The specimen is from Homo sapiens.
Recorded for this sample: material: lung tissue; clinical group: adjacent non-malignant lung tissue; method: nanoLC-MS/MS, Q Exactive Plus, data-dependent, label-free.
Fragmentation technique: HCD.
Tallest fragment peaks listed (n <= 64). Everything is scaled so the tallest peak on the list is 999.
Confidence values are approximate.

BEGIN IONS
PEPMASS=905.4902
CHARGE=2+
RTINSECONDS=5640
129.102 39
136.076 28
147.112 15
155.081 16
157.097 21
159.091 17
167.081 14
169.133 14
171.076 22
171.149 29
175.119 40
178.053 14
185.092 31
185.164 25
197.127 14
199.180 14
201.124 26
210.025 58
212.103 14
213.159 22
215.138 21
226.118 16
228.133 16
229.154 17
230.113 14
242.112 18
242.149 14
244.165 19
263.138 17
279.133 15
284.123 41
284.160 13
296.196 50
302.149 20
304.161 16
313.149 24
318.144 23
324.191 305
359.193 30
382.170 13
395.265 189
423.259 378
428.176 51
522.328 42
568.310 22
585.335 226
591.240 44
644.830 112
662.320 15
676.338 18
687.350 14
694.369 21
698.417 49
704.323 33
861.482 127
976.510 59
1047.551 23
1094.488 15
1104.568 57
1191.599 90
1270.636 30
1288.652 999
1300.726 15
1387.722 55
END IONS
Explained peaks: 175.119 = y1; 304.161 = y2; 585.335 = y5; 698.417 = y6; 861.482 = y7; 976.510 = y8; 1047.551 = y9; 1104.568 = y10; 1191.599 = y11; 1288.652 = y12; 644.830 = y12++; 1387.722 = y13; 694.369 = y13++; 324.191 = b3; 423.259 = b4; 522.328 = b5; 568.310 = y5-NH3; 1270.636 = y12-H2O; 296.196 = a3; 395.265 = a4; 157.097 = internal-PS-CO; 167.081 = internal-PS-H2O; 169.133 = internal-VP-CO; 185.092 = internal-PS; 185.164 = internal-VI-CO; 197.127 = internal-VP; 213.159 = internal-VI; 242.112 = internal-PSG; 284.160 = internal-VPS; 313.149 = internal-PSGA; 428.176 = internal-PSGAD; 591.240 = internal-PSGADY; 136.076 = imm. Y
Peptide matches:
1. [-17.0265]-QVIVVPSGADYIPALER [99%]
PTMs: cyclisation to pyroglutamate on the N-terminus; Chemical formula: C83H132N20O25; Calculated mass: 1808.9672 Da; Explained intensity: 83%; Backbone bonds with an ion: 12 of 16; Protein match: Collagen alpha-6(VI) chain (COL6A6, A6NMZ7); Protein positions: 1919-1935; Protein's organism: Homo sapiens; Neutral mass: 1808.966 Da; Stretches of unproven order: Q1-I3, P13-L15